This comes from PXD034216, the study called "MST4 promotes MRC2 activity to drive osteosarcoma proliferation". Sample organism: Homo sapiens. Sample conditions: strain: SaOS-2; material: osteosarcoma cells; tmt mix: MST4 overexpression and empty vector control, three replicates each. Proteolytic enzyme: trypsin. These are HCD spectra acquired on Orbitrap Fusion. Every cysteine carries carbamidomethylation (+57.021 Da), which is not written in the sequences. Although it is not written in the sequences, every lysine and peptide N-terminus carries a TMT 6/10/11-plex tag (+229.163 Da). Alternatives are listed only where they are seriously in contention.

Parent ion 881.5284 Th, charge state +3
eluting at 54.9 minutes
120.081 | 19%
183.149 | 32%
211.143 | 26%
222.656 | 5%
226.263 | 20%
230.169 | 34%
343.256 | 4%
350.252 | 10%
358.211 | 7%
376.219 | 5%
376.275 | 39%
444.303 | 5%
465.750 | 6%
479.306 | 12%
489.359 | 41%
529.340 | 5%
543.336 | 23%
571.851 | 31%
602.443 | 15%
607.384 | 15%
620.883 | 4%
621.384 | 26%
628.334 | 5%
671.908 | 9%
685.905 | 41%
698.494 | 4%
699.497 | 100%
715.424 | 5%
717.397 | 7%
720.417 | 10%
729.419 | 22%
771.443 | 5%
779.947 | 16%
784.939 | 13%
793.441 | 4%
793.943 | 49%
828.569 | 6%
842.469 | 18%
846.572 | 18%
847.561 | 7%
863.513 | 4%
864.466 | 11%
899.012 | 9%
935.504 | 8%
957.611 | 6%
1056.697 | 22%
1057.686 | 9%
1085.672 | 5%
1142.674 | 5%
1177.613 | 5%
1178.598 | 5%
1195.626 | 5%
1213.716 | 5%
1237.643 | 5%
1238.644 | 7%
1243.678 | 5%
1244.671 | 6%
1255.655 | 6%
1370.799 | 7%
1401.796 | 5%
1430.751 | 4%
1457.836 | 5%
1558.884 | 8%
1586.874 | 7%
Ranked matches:
* LKQEQGVESEPLFPILK (prob. 0.99)
Monoisotopic mass: 2641.5663 Da
Mass error: -1.1 ppm
Matched intensity: 75%
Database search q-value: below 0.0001
Protein's organism: Homo sapiens
Measured neutral mass: 2641.563 Da
Residues whose order the peaks leave open: K2-Q3
Peak annotations: y4 699.50, b10^2 793.94, y2 489.36, b8^2 685.91, y1 376.28, intact tag 230.17, int(PL-CO) 183.15, b6^2 571.85, int(PL) 211.14, b7^2 621.38, b5^2 543.34, b9^2 729.42, y7 1056.70, imm. F 120.08, b11^2 842.47, y5 846.57, y3 602.44, b10-H2O^2 784.94, b4^2 479.31, b9-H2O^2 720.42, y4^2 350.25, b12^2 899.01, a10 1558.88, int(PLF) 358.21, b10 1586.87, b8 1370.80, b4 957.61, b3 828.57, b5 1085.67, b9 1457.84, b1 343.26